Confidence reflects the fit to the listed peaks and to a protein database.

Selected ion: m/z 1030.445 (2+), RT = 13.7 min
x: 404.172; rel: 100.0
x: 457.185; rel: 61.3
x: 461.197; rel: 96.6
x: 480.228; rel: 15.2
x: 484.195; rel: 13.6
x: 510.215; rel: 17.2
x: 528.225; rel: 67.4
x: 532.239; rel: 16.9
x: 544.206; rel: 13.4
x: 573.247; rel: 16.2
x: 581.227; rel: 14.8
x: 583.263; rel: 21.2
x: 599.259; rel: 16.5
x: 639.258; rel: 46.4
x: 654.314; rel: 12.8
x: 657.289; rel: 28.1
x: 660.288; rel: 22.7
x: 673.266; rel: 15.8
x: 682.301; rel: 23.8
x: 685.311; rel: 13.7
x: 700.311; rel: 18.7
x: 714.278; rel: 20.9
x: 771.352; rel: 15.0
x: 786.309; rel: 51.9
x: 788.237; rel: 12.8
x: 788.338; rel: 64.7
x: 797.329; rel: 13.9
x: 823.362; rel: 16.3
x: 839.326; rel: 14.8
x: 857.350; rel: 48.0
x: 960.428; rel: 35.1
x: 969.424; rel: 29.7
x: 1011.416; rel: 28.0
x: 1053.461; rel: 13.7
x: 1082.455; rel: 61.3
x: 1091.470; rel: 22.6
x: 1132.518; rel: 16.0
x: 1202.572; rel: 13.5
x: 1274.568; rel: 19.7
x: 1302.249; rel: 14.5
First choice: (ac)-AESPTEEAATATAGAGAAGPGSSG
Confidence: 90%
Next best: none
Modified residues: acetylation on the N-terminus
Elemental formula: C82H130N24O38
Theoretical neutral mass: 2058.8978 Da
Cleavages seen: 10 of 23
Protein: Ubiquitin-conjugating enzyme E2 Z (Ube2z, Q3UE37)
Protein's organism: Mus musculus
Observed mass: 2058.875 Da
Order taken from the database: A1-T5, T10-A11, T12-A13, G14-A15, G16-A17, P20-G24
Annotation: 404.172 = y5; 461.197 = y6; 510.215 = b5-H2O; 528.225 = b5; 532.239 = y7; 599.259 = PTEEAA internal; 639.258 = b6-H2O; 660.288 = y9; 786.309 = b7; 788.338 = y11; 839.326 = b8-H2O; 857.350 = b8; 960.428 = y13; 1011.416 = b10-H2O; 1082.455 = b11-H2O; 1132.518 = y15; 1274.568 = y17

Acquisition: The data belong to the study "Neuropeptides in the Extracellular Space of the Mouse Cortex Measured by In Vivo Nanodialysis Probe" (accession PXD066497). organism=Mus musculus. Dialysate: collected in capillaries, C18 ZipTip cleanup. Tissue: three-step extraction (water, acidified acetone, 0.25% formic acid). nanoElute C18 column (75 µm x 150 mm), 0.1% formic acid/acetonitrile gradient, timsTOF Pro, DDA-PASEF or PRM-PASEF. The peptides went into the measurement without being digested by a protease. The measurements were made on timsTOF Pro.